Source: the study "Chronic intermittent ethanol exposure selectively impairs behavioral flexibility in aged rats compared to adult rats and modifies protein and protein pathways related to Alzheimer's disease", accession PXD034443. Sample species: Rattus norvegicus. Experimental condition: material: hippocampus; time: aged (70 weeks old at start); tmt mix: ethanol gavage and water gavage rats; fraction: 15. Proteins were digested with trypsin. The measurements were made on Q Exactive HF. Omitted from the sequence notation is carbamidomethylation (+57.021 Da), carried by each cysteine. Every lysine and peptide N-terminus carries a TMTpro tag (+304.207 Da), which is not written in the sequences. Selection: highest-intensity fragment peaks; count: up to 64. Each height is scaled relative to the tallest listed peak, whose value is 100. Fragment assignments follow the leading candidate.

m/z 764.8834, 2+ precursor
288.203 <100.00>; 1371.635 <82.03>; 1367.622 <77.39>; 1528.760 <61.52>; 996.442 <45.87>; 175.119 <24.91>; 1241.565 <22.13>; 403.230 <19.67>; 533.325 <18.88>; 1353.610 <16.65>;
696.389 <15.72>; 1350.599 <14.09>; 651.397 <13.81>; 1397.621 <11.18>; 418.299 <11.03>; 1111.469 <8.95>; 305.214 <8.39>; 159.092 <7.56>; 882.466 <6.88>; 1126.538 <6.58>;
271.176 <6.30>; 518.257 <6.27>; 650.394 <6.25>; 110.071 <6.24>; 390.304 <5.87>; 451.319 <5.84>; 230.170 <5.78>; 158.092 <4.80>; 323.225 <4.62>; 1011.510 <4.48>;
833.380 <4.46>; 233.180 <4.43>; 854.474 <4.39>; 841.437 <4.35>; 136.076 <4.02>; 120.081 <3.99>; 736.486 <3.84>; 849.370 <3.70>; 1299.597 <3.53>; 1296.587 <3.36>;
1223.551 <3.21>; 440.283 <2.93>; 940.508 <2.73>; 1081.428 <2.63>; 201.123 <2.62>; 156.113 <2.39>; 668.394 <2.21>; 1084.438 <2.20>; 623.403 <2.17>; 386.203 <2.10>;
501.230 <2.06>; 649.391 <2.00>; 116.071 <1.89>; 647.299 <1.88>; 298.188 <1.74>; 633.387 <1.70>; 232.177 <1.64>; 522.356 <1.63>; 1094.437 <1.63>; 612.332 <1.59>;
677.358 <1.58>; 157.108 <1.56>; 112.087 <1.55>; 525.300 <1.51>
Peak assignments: 175.119 -> y1; 288.203 -> y2; 403.230 -> y3; 518.257 -> y4; 647.299 -> y5; 833.380 -> y6; 996.442 -> y7; 1111.469 -> y8; 418.299 -> b1; 533.325 -> b2; 696.389 -> b3; 882.466 -> b4; 1011.510 -> b5; 1126.538 -> b6; 1241.565 -> b7; 157.108 -> y1-H2O; 158.092 -> y1-NH3; 271.176 -> y2-NH3; 386.203 -> y3-NH3; 501.230 -> y4-NH3; 1094.437 -> y8-NH3; 1223.551 -> b7-H2O; 390.304 -> a1; 668.394 -> a3; 854.474 -> a4; 1528.760 -> prec; 112.087 -> imm(R-NH3); 136.076 -> imm(Y); 159.092 -> imm(W); 305.214 -> whole tag
Proposed peptides:
#1 LDYWEDDLR, 99%
Molecular formula: C63[13C]7H102N14[15N]2O22; Calculated monoisotopic mass: 1527.7530 Da; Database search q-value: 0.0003; Measured neutral mass: 1527.752 Da